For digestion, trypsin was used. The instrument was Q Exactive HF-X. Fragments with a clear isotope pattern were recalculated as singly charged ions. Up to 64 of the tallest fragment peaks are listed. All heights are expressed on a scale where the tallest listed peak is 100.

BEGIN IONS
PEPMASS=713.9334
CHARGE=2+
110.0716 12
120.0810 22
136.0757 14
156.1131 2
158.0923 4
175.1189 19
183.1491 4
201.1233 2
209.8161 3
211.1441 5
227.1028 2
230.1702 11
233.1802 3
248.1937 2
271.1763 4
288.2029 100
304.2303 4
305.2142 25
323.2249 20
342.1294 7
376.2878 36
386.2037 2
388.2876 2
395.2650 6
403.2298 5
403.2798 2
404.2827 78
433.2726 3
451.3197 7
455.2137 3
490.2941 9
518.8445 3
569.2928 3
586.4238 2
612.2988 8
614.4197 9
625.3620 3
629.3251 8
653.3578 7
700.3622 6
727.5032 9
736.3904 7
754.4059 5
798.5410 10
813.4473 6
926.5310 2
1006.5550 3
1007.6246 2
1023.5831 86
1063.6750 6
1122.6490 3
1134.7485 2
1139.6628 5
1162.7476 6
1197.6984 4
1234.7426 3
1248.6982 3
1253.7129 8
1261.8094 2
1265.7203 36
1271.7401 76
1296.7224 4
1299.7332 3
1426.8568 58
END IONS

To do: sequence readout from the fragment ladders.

For the precursor at m/z 713.9334 in charge state 2+, the neutral mass is 1425.852 Da.

y ladder, starting at 19.018 for water plus a proton, read from the C-terminus:
y1 175.1189: +156.1011 = R
y2 288.2029: +113.0840 = L/I
y3 403.2298: +115.0269 = D
y5 629.3251: +226.0953 = perhaps E + P (order unknown)
y6 700.3622: +71.0371 = A
y7 813.4473: +113.0851 = L/I
y8 926.5310: +113.0837 = L/I
y9 1023.5831: +97.0521 = P
Gap from the last y ion to MH+: 403.28 = V with the terminal +304.21

Reading the b ions from the N-terminus, with a proton (1.007) as the start:
b1 404.2827: +403.2754 = V with the terminal +304.21
b3 614.4197: +210.1370 = perhaps L/I + P (order unknown)
b4 727.5032: +113.0835 = L/I
b5 798.5410: +71.0378 = A
b? 1139.6628: +341.1218 = a gap, not read here
Going from the last b ion to the whole peptide (MH+ minus water): 269.19 = perhaps L/I + R (order unknown)

The steps fix [+304.2071]-VPLLA<226.0953>DLR, where a mass stands for residues that they leave open. Read L as L or I.

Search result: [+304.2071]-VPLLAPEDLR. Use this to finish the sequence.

226.0953 = PE (calculated 226.095)
Peptide mass: 1425.852 Da (calculated).

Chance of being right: 99%
Fragment ions:
158.0923 → y1-NH3+
175.1189 → y1+
183.1491 → int PL-CO
211.1441 → int PL
227.1028 → int PE
271.1763 → y2-NH3+
288.2029 → y2+
305.2142 → tag ion
342.1294 → int PED
376.2878 → a1+
386.2037 → y3-NH3+
395.2650 → int PLLA
403.2298 → y3+
404.2827 → b1+
455.2137 → int PEDL
586.4238 → a3+
612.2988 → y5-NH3+
614.4197 → b3+
629.3251 → y5+
700.3622 → y6+
727.5032 → b4+
798.5410 → b5+
813.4473 → y7+
926.5310 → y8+
1006.5550 → y9-NH3+
1023.5831 → y9+
1139.6628 → b8+
1234.7426 → b9-H2O+
1426.8568 → prec+